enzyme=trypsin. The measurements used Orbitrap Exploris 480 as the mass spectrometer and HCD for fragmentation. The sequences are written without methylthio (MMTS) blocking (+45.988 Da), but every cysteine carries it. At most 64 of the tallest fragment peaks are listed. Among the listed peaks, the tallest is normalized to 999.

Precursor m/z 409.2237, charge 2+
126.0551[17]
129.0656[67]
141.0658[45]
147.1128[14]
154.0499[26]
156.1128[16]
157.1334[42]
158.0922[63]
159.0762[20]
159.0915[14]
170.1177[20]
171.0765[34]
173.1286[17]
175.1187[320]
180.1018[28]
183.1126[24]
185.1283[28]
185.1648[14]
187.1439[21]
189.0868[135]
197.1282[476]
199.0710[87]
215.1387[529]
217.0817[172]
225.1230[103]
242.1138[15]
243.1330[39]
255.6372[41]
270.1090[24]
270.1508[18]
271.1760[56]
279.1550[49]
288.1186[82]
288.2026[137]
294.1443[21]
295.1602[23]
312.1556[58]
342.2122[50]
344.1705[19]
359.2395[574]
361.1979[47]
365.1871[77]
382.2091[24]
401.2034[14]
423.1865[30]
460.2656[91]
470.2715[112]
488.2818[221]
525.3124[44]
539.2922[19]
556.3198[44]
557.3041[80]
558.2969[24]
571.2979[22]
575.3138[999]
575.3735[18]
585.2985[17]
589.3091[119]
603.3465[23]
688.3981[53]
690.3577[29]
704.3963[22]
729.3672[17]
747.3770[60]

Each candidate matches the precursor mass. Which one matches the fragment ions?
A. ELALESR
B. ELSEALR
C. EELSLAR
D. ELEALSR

B, peptide ELSEALR. Counting the matched b and y ions gives 4 for A, 7 for B, 3 for C and 4 for D.

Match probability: 0.99
Labelled peaks: y5 (575.31); y3 (359.24); a2 (215.14); y1 (175.12); y4 (488.28); internal SE (217.08); y2 (288.20); internal SE-CO (189.09); y4-H2O (470.27); b2-H2O (225.12); internal SE-H2O (199.07); internal SEA (288.12); y5-H2O (557.30); y1-NH3 (158.09); b3-H2O (312.16); y2-NH3 (271.18); y6 (688.40); y3-NH3 (342.21); y5-H2O²⁺ (279.16); internal AL-CO (157.13); b2 (243.13); internal AL (185.13); internal SEA-H2O (270.11); internal LSEA (401.20)